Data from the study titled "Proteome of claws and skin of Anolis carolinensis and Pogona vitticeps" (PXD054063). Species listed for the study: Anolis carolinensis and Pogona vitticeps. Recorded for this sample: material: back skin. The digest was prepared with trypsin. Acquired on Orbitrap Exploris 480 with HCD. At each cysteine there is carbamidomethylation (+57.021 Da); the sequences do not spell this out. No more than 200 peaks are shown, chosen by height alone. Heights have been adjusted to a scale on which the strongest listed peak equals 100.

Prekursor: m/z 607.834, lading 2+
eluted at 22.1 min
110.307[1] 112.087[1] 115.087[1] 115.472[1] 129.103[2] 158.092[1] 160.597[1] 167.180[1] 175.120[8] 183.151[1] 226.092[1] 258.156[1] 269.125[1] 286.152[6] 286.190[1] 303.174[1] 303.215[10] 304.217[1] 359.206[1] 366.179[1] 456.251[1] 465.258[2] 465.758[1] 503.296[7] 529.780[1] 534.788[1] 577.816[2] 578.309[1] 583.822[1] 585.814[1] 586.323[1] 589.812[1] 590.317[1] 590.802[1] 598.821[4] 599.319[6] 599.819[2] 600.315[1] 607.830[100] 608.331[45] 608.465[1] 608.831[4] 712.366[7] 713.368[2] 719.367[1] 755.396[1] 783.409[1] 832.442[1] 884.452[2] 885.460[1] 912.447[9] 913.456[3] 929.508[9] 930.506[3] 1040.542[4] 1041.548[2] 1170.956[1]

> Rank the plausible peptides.
[+42.0106]-SRPLTDAEKR (almost certain, 99%)

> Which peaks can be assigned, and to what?
- imm. R-NH3, 112.087
- y1-NH3, 158.092
- y1, 175.120
- a2, 258.156
- b2-NH3, 269.125
- b2, 286.152
- y2-NH3, 286.190
- y2, 303.215
- y2 M+1, 304.217
- b3-NH3, 366.179
- y8-H2O^2+, 456.251
- y8^2+, 465.258
- y8^2+ M+1, 465.758
- y4, 503.296
- precursor-H2O^2+, 598.821
- precursor-NH3^2+, 599.319
- precursor-NH3^2+ M+1, 599.819
- precursor-NH3^2+ M+2, 600.315
- precursor^2+, 607.830
- precursor^2+ M+1, 608.331
- precursor^2+ M+2, 608.831
- b6, 712.366
- b6 M+1, 713.368
- y6, 719.367
- b7, 783.409
- a8, 884.452
- a8 M+1, 885.460
- b8, 912.447
- b8 M+1, 913.456
- y8, 929.508
- y8 M+1, 930.506
- b9, 1040.542
- b9 M+1, 1041.548

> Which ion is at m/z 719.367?
It is y6 at m/z 719.367: the last 6 residues (TDAEKR), charge 1+.

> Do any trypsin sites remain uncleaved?
1 missed, following K9.

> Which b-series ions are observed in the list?
b2, b6, b7, b8 and b9.